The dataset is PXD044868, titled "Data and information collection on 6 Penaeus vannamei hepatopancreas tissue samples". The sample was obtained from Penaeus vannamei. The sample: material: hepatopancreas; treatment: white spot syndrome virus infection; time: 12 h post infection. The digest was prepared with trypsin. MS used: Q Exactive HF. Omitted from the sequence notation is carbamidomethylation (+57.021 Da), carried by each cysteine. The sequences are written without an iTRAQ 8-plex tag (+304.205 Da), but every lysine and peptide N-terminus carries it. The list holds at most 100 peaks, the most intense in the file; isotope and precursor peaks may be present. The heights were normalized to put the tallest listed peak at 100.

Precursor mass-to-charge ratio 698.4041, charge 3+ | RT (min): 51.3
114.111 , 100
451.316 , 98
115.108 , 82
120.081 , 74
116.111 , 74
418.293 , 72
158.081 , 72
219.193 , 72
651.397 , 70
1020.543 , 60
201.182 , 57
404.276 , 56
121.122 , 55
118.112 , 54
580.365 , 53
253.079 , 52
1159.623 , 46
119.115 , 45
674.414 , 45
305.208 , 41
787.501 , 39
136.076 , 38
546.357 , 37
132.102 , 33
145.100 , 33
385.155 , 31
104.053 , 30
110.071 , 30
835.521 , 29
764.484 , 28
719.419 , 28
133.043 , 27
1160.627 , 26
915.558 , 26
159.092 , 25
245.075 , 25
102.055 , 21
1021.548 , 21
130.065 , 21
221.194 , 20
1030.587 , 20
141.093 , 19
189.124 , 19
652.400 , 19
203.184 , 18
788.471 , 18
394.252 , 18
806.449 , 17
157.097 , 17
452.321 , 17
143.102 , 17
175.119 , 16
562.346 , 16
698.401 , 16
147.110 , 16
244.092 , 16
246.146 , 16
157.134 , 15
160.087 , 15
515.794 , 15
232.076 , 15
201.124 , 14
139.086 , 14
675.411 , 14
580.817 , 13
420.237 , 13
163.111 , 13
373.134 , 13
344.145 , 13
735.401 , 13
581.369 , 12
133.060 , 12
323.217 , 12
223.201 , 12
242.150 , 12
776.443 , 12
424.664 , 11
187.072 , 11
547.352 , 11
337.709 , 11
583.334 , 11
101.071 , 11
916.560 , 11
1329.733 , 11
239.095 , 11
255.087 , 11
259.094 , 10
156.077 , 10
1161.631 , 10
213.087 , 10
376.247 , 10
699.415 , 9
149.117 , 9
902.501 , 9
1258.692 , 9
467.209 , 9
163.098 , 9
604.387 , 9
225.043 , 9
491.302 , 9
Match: LQQLQDEVALAEK [very strong]
Modified residues: only the fixed ones; Matched intensity: 44%; Backbone bonds with an ion: 12 of 12; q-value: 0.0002; Protein match: Putative zinc finger CCCH domain-containing protein 15-like (C7M84_017564, A0A3R7LU93); Location: 316-328; Neutral mass: 2092.190 Da; Order not shown by the fragments: none
Interpreted peaks: 114.111 is tag reporter, 451.316 is y1, 115.108 is tag reporter, 116.111 is tag reporter, 418.293 is b1, 651.397 is y3, 121.122 is tag reporter, 118.112 is tag reporter, 580.365 is y2, 1159.623 is b7, 119.115 is tag reporter, 674.414 is b3, 787.501 is b4, 546.357 is b2, 835.521 is y5, 764.484 is y4, 1160.627 is b7 iso1, 915.558 is b5, 102.055 is immonium E, 1030.587 is b6, 652.400 is y3 iso1, 452.321 is y1 iso1, 562.346 is y2-H2O, 373.134 is int(QDE), 344.145 is int(DEV), 581.369 is y2 iso1, 101.071 is immonium Q, 916.560 is b5 iso1, 1329.733 is b9, 1161.631 is b7 iso2, 1258.692 is b8